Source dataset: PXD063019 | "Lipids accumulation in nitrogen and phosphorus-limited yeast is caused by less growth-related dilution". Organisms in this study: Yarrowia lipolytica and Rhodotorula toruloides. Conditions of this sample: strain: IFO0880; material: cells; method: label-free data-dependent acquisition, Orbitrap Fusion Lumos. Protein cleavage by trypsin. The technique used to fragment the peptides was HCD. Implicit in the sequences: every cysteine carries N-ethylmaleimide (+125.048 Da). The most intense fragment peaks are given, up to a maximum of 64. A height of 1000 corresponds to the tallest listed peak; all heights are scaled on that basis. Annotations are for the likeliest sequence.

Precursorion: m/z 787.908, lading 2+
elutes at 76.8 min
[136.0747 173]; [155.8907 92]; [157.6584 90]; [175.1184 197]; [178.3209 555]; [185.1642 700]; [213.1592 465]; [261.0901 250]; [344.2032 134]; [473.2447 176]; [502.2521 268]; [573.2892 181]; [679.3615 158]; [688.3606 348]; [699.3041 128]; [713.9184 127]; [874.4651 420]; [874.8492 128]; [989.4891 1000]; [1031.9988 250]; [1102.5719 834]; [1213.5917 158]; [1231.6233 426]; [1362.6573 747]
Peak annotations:
ion	m/z
y1	175.1184
a2	185.1642
b2	213.1592
internal ME	261.0901
b3	344.2032
b4	473.2447
y6	688.3606
y8	874.4651
y9	989.4891
y10	1102.5719
y11-H2O	1213.5917
y11	1231.6233
y12	1362.6573
Putative IDs:
1) VIMELDSVDDVIAR, confident
Modified residues: none
Elemental formula: C67H115N17O24S
Theoretical neutral mass: 1573.8022 Da
Share of listed intensity explained: 73%
Stretches of unproven order: V1-I2, S7-V8, D9-A13